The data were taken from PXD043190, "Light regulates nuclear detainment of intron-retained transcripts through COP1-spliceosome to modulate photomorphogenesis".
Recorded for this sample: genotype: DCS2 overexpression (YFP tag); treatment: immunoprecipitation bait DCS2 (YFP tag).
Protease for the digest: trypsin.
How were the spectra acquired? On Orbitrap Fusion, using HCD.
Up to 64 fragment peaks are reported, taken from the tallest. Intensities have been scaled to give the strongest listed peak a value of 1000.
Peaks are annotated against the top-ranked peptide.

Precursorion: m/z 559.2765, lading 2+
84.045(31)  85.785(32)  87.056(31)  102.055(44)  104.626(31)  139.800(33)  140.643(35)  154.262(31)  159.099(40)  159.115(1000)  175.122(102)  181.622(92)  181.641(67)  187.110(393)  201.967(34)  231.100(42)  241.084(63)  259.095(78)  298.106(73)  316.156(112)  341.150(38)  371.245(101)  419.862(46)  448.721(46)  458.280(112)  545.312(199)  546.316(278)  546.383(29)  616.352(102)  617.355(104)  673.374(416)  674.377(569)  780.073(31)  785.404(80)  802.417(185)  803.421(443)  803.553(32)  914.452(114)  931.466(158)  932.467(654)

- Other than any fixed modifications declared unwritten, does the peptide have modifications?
  No, none.

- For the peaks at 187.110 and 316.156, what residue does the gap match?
  It works out to 129.046, which fits glutamate (E) (residue mass 129.043).

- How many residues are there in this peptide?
  Length: 11 residues.

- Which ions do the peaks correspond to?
  175.12 y1 +R; 371.25 y3 +PV; 458.28 y4 +S; 545.31 y5 +S; 616.35 y6 +A; 673.37 y7 +G; 802.42 y8 +E; 931.47 y9 +E; 187.11 b2 +SV; 316.16 b3 +E; 159.12 a2; 231.10 internal-EE-CO; 241.08 internal-EE-H2O; 259.10 internal-EE; 84.05 immonium E-H2O; 102.06 immonium E

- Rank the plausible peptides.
    SVEEGASSPVR [99%]

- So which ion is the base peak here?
  Peak at m/z 159.115, assigned a2: the first 2 residues (SV), charge 1+, minus CO.

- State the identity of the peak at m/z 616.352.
  The peak at m/z 616.352 is y6: the last 6 residues (ASSPVR), charge 1+.